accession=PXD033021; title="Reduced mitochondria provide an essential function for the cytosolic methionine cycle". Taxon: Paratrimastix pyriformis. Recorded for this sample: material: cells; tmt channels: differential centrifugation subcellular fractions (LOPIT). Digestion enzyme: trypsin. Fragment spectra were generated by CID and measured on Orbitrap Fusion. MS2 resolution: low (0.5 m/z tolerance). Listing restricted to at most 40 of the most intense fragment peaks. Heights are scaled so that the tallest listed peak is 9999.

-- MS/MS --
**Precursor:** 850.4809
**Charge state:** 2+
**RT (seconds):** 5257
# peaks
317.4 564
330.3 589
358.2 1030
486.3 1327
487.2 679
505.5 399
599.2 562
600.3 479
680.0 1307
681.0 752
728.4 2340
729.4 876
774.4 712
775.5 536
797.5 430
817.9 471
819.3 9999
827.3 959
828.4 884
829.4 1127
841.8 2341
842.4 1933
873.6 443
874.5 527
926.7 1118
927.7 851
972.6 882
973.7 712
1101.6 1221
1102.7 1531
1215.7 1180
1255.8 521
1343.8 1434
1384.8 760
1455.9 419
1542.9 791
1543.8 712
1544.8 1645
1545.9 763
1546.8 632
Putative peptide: [+229.1629]-QQIEVVTQVEAAR [99%]
PTMs: a TMT 6/10/11-plex tag on the N-terminus; Molecular formula: C70[13C]4H127N20[15N]O24; Monoisotopic mass: 1698.9467 Da; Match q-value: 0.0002; Protein: RNA ligase, T4 RnlA family (PAPYR_1243, A0ABQ8USG6); Protein positions: 428-440; Stretches of unproven order: T7-E10, A11-R13
Explained peaks:
317.4	y3
774.4	y7
873.6	y8
972.6	y9
1101.6	y10
358.2	b1
486.3	b2
728.4	b4
827.3	b5
926.7	b6
330.3	a1
842.4	precursor-NH3++
729.4	b4 isotope
927.7	b6 isotope